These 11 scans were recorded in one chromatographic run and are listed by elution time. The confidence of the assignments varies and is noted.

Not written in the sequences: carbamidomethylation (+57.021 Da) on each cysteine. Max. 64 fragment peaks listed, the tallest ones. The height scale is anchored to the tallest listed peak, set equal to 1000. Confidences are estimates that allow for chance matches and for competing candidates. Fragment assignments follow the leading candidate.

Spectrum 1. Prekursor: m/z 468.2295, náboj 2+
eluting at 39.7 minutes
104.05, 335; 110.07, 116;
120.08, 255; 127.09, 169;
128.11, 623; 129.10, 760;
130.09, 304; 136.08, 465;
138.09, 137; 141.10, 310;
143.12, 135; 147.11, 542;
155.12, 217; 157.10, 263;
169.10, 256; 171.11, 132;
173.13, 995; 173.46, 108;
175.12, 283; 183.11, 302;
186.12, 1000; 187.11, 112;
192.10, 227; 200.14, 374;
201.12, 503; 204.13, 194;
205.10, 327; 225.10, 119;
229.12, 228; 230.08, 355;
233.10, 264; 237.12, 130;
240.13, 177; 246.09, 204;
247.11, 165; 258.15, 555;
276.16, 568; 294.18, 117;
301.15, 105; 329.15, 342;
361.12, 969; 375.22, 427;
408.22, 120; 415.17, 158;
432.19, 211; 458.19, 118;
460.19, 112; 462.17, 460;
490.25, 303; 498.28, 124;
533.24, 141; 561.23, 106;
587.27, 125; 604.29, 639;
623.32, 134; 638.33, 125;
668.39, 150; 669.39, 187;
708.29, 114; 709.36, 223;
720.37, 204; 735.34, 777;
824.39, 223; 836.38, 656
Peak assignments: 147.11 = y1 +K, 276.16 = y2 +E, 375.22 = y3 +V, 490.25 = y4 +D, 604.29 = y5 +N, 735.34 = y6 +M, 836.38 = y7 +T, 201.12 = b2 +VT, 561.23 = b5 +MND, 129.10 = y1-H2O, 130.09 = y1-NH3, 258.15 = y2-H2O, 587.27 = y5-NH3, 183.11 = b2-H2O, 173.13 = a2, 533.24 = a5, 329.15 = int. NDV, 361.12 = int. MND, 458.19 = int. NDVE, 460.19 = int. MNDV, 462.17 = int. TMND, 104.05 = imm(M)
Best match: VTMNDVEK
Certainty: 99%
PTMs: none
Mass error: +1.6 ppm
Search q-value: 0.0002

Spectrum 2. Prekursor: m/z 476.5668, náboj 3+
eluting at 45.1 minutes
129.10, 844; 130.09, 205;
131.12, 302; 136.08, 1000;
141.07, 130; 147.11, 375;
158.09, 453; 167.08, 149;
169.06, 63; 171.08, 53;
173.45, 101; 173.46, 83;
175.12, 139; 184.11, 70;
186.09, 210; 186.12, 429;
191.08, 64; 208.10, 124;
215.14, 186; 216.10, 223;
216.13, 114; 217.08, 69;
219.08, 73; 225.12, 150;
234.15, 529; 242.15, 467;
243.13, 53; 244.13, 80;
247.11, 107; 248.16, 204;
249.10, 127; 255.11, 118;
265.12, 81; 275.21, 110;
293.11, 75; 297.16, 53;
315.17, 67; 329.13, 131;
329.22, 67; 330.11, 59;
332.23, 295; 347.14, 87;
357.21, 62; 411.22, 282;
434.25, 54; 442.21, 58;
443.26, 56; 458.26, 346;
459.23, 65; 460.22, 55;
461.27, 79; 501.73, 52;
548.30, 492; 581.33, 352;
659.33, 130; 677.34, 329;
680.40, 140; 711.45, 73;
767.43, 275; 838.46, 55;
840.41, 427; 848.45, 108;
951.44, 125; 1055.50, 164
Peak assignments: 147.11 = y1 +K, 275.21 = y2 +K, 332.23 = y3 +G, 461.27 = y4 +E, 548.30 = y5 +S, 677.34 = y6 +E, 840.41 = y7 +Y, 1055.50 = y9 +SQ, 242.15 = b2 +LQ, 460.22 = b4 +MS, 129.10 = y1-H2O, 130.09 = y1-NH3, 443.26 = y4-H2O, 659.33 = y6-H2O, 951.44 = y8-NH3, 225.12 = b2-NH3, 442.21 = b4-H2O, 297.16 = int. EGK-H2O, 315.17 = int. EGK, 329.13 = int. QMS-H2O, 347.14 = int. QMS, 136.08 = imm(Y)
Best match: LQMSQYESEGKK
Certainty: 99%
PTMs: none
Mass error: +1.6 ppm
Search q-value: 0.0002

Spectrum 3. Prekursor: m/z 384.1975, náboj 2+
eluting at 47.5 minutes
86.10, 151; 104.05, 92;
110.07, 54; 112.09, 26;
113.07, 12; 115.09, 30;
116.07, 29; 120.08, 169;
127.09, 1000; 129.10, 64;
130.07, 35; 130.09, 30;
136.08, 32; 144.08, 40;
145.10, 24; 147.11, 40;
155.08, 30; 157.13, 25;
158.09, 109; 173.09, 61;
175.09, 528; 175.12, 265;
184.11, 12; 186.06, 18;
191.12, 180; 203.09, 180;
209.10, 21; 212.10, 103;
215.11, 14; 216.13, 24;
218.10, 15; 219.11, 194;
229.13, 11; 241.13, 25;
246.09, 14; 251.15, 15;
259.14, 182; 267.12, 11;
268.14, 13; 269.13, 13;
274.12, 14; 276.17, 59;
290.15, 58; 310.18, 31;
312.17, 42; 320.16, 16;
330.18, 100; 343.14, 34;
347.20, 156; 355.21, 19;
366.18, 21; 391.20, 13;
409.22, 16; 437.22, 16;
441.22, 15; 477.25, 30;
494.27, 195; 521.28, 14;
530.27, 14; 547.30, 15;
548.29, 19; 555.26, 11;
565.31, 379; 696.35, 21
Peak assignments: 175.12 = y1 +R, 276.17 = y2 +T, 347.20 = y3 +A, 494.27 = y4 +F, 565.31 = y5 +A, 696.35 = y6 +M, 203.09 = b2 +AM, 274.12 = b3 +A, 158.09 = y1-NH3, 259.14 = y2-NH3, 330.18 = y3-NH3, 477.25 = y4-NH3, 547.30 = y5-H2O, 548.29 = y5-NH3, 175.09 = a2, 145.10 = int. AT-CO, 155.08 = int. AT-H2O, 173.09 = int. AT, 191.12 = int. AF-CO, 219.11 = int. AF, 290.15 = int. AFA, 320.16 = int. FAT, 391.20 = int. AFAT, 104.05 = imm(M), 112.09 = imm(R-NH3), 120.08 = imm(F)
Best match: AMAFATR
Certainty: 99%
PTMs: none
Mass error: +1.1 ppm
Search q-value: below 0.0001

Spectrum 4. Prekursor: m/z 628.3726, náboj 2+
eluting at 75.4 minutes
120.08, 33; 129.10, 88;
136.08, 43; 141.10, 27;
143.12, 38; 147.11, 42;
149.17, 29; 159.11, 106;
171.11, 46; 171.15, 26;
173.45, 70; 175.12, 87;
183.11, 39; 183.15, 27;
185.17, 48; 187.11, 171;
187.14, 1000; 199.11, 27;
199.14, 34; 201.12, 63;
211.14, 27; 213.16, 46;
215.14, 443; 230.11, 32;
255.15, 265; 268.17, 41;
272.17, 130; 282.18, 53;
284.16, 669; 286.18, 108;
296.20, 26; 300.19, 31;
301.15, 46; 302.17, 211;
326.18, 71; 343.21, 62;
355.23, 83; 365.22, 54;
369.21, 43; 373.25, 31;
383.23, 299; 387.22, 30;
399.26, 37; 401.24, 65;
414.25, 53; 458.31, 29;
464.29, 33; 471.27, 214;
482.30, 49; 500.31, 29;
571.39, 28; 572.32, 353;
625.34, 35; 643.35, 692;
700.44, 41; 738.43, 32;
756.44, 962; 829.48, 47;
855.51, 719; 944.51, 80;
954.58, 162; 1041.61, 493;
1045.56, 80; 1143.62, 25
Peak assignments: 175.12 = y1 +R, 272.17 = y2 +P, 343.21 = y3 +A, 414.25 = y4 +A, 471.27 = y5 +G, 572.32 = y6 +T, 643.35 = y7 +A, 756.44 = y8 +I, 855.51 = y9 +V, 954.58 = y10 +V, 1041.61 = y11 +S, 215.14 = b2 +TL, 302.17 = b3 +S, 401.24 = b4 +V, 500.31 = b5 +V, 255.15 = y2-NH3, 326.18 = y3-NH3, 625.34 = y7-H2O, 738.43 = y8-H2O, 284.16 = b3-H2O, 383.23 = b4-H2O, 482.30 = b5-H2O, 187.14 = a2, 373.25 = a4, 159.11 = int. SV-CO, 171.15 = int. VV-CO, 183.11 = int. LS-H2O, 185.17 = int. VI-CO, 187.11 = int. SV, 199.14 = int. VV, 201.12 = int. LS, 213.16 = int. VI, 230.11 = int. ATG, 268.17 = int. SVV-H2O, 282.18 = int. LSV-H2O, 286.18 = int. SVV, 300.19 = int. LSV, 301.15 = int. ATGA, 399.26 = int. LSVV
Best match: TLSVVIATGAAPR
Certainty: 99%
PTMs: none
Mass error: +0.8 ppm
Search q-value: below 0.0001

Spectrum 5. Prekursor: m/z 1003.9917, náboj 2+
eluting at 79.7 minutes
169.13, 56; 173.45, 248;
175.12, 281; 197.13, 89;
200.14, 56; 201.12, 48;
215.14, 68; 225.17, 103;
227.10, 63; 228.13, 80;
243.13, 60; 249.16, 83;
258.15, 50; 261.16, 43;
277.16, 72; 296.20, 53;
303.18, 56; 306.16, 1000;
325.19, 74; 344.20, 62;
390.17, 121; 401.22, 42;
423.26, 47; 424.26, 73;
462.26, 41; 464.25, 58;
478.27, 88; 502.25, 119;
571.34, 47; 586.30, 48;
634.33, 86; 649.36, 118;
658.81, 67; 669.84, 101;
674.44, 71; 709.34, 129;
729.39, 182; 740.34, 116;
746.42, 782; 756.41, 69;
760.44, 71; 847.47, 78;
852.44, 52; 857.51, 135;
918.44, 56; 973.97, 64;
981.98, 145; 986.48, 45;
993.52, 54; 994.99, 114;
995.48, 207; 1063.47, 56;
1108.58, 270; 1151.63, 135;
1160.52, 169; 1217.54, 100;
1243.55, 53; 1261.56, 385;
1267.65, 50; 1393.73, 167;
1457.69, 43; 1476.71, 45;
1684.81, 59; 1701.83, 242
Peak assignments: 175.12 = y1 +R, 306.16 = y2 +M, 740.34 = y6, 1063.47 = y9 +GHE, 1160.52 = y10 +P, 1261.56 = y11 +T, 746.42 = b6, 847.47 = b7 +T, 1267.65 = b11, 634.33 = b11++, 669.84 = b12++ +A, 1701.83 = b15 +FTD, 1243.55 = y11-H2O, 729.39 = b6-NH3, 464.25 = b8-NH3++, 1684.81 = b15-NH3, 994.99 = parent-H2O++, 995.48 = parent-NH3++, 197.13 = int. IT-H2O, 215.14 = int. IT
Best match: RITFIDTPGHEAFTDMR
Certainty: 90%
PTMs: none
Mass error: +0.4 ppm
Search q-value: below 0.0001

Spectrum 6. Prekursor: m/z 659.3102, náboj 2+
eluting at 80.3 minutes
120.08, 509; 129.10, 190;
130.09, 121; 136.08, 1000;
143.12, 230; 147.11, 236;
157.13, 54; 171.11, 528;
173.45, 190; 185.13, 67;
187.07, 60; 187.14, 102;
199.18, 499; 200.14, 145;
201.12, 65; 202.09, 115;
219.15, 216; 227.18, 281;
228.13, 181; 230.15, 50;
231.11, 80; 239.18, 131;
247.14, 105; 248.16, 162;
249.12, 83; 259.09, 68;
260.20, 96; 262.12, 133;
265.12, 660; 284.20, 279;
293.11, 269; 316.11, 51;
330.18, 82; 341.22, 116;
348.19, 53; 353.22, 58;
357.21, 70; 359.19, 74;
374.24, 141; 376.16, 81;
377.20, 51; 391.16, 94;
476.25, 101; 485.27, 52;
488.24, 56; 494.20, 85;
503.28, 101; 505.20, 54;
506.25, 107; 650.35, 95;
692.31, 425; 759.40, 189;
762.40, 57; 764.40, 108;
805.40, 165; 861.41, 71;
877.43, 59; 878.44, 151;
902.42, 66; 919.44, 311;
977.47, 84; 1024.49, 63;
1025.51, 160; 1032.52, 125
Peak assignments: 147.11 = y1 +K, 260.20 = y2 +I, 374.24 = y3 +N, 503.28 = y4 +E, 650.35 = y5 +F, 764.40 = y6 +N, 878.44 = y7 +N, 1025.51 = y8 +F, 293.11 = b2 +YE, 129.10 = y1-H2O, 130.09 = y1-NH3, 357.21 = y3-NH3, 485.27 = y4-H2O, 861.41 = y7-NH3, 265.12 = a2, 376.16 = int. FNN, 391.16 = int. EFN, 505.20 = int. EFNN, 120.08 = imm(F), 136.08 = imm(Y)
Best match: YEFNNFENIK
Certainty: 99%
PTMs: none
Mass error: +1.6 ppm
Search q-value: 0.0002
Likely co-fragmented peptide: VALLNIGEEETK, charge 2, m/z 658.36; its peaks: 171.11 = b2, 248.16 = y2, 284.20 = b3, 377.20 = y3, 506.25 = y4, 692.31 = y6, 805.40 = y7, 919.44 = y8, 1032.52 = y9

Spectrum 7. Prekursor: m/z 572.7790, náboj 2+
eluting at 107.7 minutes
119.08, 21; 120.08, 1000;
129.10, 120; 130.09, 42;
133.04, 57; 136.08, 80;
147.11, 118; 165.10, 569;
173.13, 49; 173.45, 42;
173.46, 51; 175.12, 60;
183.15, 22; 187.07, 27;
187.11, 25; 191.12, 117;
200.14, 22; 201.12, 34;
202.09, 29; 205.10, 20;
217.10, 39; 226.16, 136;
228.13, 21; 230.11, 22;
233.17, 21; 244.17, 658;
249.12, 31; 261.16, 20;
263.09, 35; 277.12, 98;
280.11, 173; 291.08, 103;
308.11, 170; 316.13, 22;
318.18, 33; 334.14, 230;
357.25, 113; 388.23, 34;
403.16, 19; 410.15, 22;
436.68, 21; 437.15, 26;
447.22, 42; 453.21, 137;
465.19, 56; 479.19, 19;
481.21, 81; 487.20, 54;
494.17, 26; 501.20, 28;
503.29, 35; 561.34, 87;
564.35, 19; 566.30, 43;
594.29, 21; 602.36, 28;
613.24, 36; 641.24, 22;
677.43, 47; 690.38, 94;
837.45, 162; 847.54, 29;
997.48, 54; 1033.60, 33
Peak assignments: 147.11 = y1 +K, 244.17 = y2 +P, 357.25 = y3 +L, 561.34 = y5 +GF, 690.38 = y6 +E, 837.45 = y7 +F, 997.48 = y8 +C, 308.11 = b2 +FC, 641.24 = b5 +FEG, 129.10 = y1-H2O, 130.09 = y1-NH3, 226.16 = y2-H2O, 280.11 = a2, 613.24 = a5, 187.07 = int. EG, 205.10 = int. GF, 233.17 = int. FL-CO, 249.12 = int. FE-CO, 261.16 = int. FL, 277.12 = int. FE, 316.13 = int. FEG-H2O, 318.18 = int. GFL, 334.14 = int. FEG, 437.15 = int. CFE, 447.22 = int. EGFL, 481.21 = int. FEGF, 494.17 = int. CFEG, 120.08 = imm(F), 133.04 = imm(C(cam))
Best match: FCFEGFLPK
Certainty: 99%
PTMs: only the fixed ones
Mass error: +1.0 ppm
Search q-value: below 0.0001

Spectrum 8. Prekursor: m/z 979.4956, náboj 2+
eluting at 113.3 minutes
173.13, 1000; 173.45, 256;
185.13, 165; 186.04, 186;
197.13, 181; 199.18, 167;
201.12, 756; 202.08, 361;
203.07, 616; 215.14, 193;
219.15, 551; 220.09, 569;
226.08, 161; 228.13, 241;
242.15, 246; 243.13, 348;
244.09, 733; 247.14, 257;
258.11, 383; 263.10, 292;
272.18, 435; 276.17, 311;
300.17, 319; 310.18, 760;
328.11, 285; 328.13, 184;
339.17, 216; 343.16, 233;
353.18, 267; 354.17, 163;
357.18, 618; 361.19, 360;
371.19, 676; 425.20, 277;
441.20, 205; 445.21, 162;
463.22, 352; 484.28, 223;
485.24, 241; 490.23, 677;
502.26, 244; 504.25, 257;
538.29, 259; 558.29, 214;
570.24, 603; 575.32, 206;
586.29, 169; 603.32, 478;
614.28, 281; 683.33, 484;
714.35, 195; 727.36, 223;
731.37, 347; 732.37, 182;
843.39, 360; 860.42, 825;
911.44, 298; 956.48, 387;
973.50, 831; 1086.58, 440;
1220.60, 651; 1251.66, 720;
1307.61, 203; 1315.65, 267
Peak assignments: 310.18 = y2 +YK, 425.20 = y3 +D, 538.29 = y4 +I, 1220.60 = y10, 201.12 = b2 +SI, 463.22 = b4 +FD, 1307.61 = b11, 445.21 = b4-H2O, 173.13 = a2
Best match: SIFDFKPDDIEIIDYK
Certainty: 45%
Lower-ranked matches: SIFDFKPDDIEILDYK - 45%

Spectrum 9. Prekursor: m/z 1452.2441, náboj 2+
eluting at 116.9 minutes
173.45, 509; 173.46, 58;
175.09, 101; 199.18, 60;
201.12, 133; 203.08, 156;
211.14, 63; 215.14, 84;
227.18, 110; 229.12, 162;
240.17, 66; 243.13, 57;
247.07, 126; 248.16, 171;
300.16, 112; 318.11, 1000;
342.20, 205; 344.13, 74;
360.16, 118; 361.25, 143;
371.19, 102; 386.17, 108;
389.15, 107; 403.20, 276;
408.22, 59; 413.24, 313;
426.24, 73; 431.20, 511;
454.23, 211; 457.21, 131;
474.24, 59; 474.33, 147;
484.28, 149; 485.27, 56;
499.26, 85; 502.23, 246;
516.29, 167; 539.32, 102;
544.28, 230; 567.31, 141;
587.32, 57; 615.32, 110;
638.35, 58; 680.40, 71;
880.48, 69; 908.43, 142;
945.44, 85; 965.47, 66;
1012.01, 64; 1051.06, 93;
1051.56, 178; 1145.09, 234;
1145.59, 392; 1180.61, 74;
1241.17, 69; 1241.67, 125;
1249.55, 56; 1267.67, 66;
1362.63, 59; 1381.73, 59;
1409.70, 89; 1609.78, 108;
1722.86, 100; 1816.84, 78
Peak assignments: 248.16 = y2 +TK, 361.25 = y3 +L, 474.33 = y4 +L, 880.48 = y7 +NYE, 1609.78 = y14, 1722.86 = y15 +I, 1145.09 = y21++, 1180.61 = y22++ +A, 203.08 = b2 +AM, 318.11 = b3 +D, 431.20 = b4 +L, 544.28 = b5 +L, 615.32 = b6 +A, 175.09 = a2, 403.20 = a4, 516.29 = a5, 587.32 = a6, 300.16 = int. IGE, 342.20 = int. DLL, 360.16 = int. MDL, 413.24 = int. DLLA, 454.23 = int. PGIGE, 567.31 = int. PGIGEI, 1145.59 = y21++ 13C
Best match: AMDLLAPGIGEIIGGSQREDNYELLTK
Certainty: 90%
PTMs: none
Mass error: -0.3 ppm
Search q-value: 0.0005

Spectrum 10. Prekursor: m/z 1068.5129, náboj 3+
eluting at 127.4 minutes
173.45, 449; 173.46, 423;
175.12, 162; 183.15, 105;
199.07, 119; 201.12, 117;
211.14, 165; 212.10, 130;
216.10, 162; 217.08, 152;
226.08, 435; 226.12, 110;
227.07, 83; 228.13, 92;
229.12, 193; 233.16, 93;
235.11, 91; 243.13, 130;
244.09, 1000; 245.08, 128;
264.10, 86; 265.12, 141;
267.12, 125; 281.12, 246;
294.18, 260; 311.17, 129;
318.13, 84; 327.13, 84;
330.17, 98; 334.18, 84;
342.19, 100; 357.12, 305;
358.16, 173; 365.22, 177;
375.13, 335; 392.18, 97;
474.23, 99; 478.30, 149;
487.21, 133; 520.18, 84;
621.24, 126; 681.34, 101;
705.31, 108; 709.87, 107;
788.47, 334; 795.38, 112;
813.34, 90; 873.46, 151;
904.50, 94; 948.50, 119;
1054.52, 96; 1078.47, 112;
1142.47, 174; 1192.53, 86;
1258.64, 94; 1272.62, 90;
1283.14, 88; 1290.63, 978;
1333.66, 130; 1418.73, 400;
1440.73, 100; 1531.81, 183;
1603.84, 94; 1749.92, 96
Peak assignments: 294.18 = y2 +FK, 365.22 = y3 +A, 478.30 = y4 +L, 788.47 = y8, 948.50 = y9 +C, 1290.63 = y12 +PMN, 1418.73 = y13 +K, 709.87 = y13++, 1531.81 = y14 +I, 1749.92 = y16 +FA, 1283.14 = y23++, 1333.66 = y24++ +T, 244.09 = b2 +EN, 375.13 = b3 +M, 226.08 = b2-H2O, 227.07 = b2-NH3, 357.12 = b3-H2O, 520.18 = b4-H2O, 621.24 = b5-H2O, 216.10 = a2, 199.07 = int. SE-H2O, 201.12 = int. ID-CO, 212.10 = int. PGG, 217.08 = int. SE, 229.12 = int. ID, 243.13 = int. EI, 245.08 = int. DE, 265.12 = int. YT, 311.17 = int. PGGV, 318.13 = int. TSE, 330.17 = int. SEI, 358.16 = int. EID, 487.21 = int. EIDE
Best match: ENMYTSEIDELEFAIKPMNCPGGVLAFK
Certainty: 90%
PTMs: only the fixed ones
Mass error: +4.5 ppm
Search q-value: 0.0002

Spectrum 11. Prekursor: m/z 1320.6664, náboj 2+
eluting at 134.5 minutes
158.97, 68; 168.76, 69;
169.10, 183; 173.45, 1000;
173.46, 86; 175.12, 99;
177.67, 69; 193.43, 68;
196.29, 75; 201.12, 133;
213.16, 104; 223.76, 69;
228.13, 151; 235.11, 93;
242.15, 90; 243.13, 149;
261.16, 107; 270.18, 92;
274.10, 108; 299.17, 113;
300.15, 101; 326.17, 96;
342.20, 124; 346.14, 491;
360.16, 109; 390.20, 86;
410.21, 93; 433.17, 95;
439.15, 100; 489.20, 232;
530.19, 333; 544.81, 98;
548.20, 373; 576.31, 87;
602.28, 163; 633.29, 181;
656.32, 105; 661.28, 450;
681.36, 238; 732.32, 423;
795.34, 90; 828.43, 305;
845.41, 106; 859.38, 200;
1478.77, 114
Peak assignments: 681.36 = y7, 828.43 = y8 +F, 346.14 = b3 +(pyro)-QYA, 433.17 = b4 +S, 548.20 = b5 +D, 661.28 = b6 +I, 732.32 = b7 +A, 845.41 = b8 +L, 530.19 = b5-H2O, 633.29 = a6, 274.10 = int. ASD, 299.17 = int. AVQ, 300.15 = int. DIA, 342.20 = int. LEV
Best match: (pyro)-QYASDIALEVVNDAVQIFGGSGYLK
Certainty: 90%
PTMs: cyclisation to pyroglutamate on the N-terminus
Mass error: +2.4 ppm
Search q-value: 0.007

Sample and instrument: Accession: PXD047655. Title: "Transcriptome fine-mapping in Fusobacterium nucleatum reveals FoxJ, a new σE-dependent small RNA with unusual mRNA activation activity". The sample was taken from Fusobacterium nucleatum subsp. nucleatum ATCC 23726. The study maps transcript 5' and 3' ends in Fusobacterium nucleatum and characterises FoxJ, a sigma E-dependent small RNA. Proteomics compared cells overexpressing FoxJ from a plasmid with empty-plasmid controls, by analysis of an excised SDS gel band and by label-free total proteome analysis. Sample conditions: strain: ATCC 23726; material: cells; genome: NZ_CP028109.1. The digestion used trypsin. Measured on Orbitrap Fusion (HCD).